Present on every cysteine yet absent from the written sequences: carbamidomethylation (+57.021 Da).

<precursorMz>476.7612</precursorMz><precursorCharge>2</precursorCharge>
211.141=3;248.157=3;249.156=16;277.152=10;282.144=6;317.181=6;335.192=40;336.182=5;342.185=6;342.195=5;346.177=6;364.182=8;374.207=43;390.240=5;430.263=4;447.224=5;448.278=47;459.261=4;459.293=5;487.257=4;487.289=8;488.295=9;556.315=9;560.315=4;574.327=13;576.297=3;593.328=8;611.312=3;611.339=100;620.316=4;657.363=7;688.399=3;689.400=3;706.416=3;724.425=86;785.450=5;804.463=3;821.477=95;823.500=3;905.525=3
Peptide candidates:
- MPLYLSTK | firm
Modifications: none; Molecular formula: C44H73N9O12S; Calculated mass: 951.5099 Da; Mass error: -2.2 ppm; Explained intensity: 79%; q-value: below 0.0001; From protein: Probable isocitrate dehydrogenase [NADP], mitochondrial (idp1, O14254); Order taken from the database: T7-K8
Fragment ions: [(248.157, "y2"), (277.152, "internal LY"), (317.181, "y3-18"), (335.192, "y3"), (342.185, "b3"), (374.207, "internal PLY"), (390.240, "internal LYL"), (430.263, "y4-18"), (448.278, "y4"), (487.289, "internal PLYL"), (574.327, "internal PLYLS"), (593.328, "y5-18"), (611.339, "y5"), (706.416, "y6-18"), (724.425, "y6"), (821.477, "y7")]

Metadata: The material is from Schizosaccharomyces pombe 927. For digestion, trypsin was used. MS/MS acquired on timsTOF Pro.